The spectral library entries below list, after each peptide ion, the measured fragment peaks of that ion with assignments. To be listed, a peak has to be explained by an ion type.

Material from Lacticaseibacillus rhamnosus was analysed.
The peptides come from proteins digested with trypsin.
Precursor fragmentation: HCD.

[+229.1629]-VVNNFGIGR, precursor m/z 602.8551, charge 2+
112.0867   12 = imm R-NH3,
120.0808   39 = imm F,
158.0921   21 = y1-NH3,
175.1190   52 = y1,
215.1141   26 = y2-NH3,
230.1702   100 = cleaved tag,
301.2431   43 = a1,
329.2386   72 = b1,
402.2429   12 = y4,
428.3062   21 = b2,
542.3498   16 = b3,
593.8495   19 = parent-H2O²⁺,
594.3420   43 = parent-NH3²⁺,
656.3953   48 = b4,
663.3572   12 = y6,
775.4667   11 = a5,
777.3994   34 = y7,
803.4622   25 = b5,
860.4823   84 = b6,
876.4679   75 = y8,
973.5701   18 = b7
Match probability: 99%

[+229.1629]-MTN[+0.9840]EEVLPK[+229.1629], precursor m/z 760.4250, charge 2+
230.1702   59 = cleaved tag,
333.2165   9 = a1,
361.2113   20 = b1,
376.2752   16 = y1,
462.2581   7 = b2,
473.3286   100 = y2,
577.2860   35 = b3,
586.4117   19 = y3,
685.4799   9 = y4,
706.3282   10 = b4,
751.4194   14 = parent-H2O²⁺,
835.3711   28 = b5,
906.4421   7 = a6,
934.4390   44 = b6,
943.5717   17 = y6,
1047.5222   50 = b7
Match probability: 99%

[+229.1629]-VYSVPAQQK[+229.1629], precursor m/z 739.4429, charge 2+
230.1702   52 = cleaved tag,
301.2434   22 = a1,
329.2386   37 = b1,
376.2756   16 = y1,
400.7447   4 = y5²⁺,
464.3061   4 = a2,
487.3062   4 = y2-NH3,
492.3017   18 = b2,
504.3351   12 = y2,
551.3389   5 = a3,
561.3239   4 = b3-H2O,
579.3338   42 = b3,
632.3938   10 = y3,
650.4075   16 = a4,
660.3905   12 = b4-H2O,
678.4023   43 = b4,
703.4295   4 = y4,
730.9319   9 = parent-NH3²⁺,
783.4629   3 = y5-NH3,
800.4832   100 = y5,
846.4929   4 = b6,
899.5493   8 = y6,
974.5558   5 = b7,
986.5812   12 = y7,
1102.6115   4 = b8,
1149.6465   29 = y8
Match probability: 99%